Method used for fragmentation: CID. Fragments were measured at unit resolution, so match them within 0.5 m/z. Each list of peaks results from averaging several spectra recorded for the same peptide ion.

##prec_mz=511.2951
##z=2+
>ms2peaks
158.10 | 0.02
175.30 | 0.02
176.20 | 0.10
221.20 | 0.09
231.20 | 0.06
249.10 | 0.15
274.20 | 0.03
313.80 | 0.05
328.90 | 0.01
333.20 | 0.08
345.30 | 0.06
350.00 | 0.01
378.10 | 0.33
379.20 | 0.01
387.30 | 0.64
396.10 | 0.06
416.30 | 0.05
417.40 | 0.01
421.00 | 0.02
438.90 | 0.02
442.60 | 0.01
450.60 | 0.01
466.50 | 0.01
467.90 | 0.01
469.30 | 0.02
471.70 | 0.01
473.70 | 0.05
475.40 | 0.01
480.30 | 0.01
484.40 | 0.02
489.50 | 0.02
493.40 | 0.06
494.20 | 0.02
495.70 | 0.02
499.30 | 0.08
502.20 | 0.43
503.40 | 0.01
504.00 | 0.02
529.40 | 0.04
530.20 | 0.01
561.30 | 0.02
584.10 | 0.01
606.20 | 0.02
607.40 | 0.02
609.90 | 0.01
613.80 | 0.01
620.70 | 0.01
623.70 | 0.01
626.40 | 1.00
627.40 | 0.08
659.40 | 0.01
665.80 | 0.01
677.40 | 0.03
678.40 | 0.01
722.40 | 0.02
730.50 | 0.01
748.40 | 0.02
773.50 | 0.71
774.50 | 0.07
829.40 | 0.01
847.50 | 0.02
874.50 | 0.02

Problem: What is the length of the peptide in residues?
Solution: The peptide has 9 residues.

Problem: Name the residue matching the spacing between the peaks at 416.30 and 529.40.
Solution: The gap amounts to 113.10; the matching residue is leucine or isoleucine (L/I) at residue mass 113.08.

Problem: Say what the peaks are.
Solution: 175.30 [y1 +R] | 274.20 [y2 +V] | 345.30 [y3 +A] | 416.30 [y4 +A] | 529.40 [y5 +L] | 626.40 [y6 +P] | 313.80 [y6(2+)] | 773.50 [y7 +F] | 387.30 [y7(2+)] | 874.50 [y8 +T] | 249.10 [b2 +FT] | 396.10 [b3 +F] | 493.40 [b4 +P] | 677.40 [b6 +LA] | 748.40 [b7 +A] | 231.20 [b2-18] | 378.10 [b3-18] | 221.20 [a2] | 502.20 [parent-18(2+)] | 379.20 [b3-18 M+1] | 417.40 [y4 M+1] | 494.20 [b4 M+1] | 627.40 [y6 M+1] | 678.40 [b6 M+1] | 774.50 [y7 M+1]

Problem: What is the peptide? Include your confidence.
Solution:
#1 FTFPLAAVR (99%)

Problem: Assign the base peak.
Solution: That peak, m/z 626.40, is y6: the last 6 residues (PLAAVR), charge 1+.

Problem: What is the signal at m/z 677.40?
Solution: The peak at m/z 677.40 comes from b6, that is, the first 6 residues (FTFPLA), charge 1+.

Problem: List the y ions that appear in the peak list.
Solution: y1, y2, y3, y4, y5, y6, y7 and y8.

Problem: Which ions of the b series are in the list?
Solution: b2, b3, b4, b6 and b7.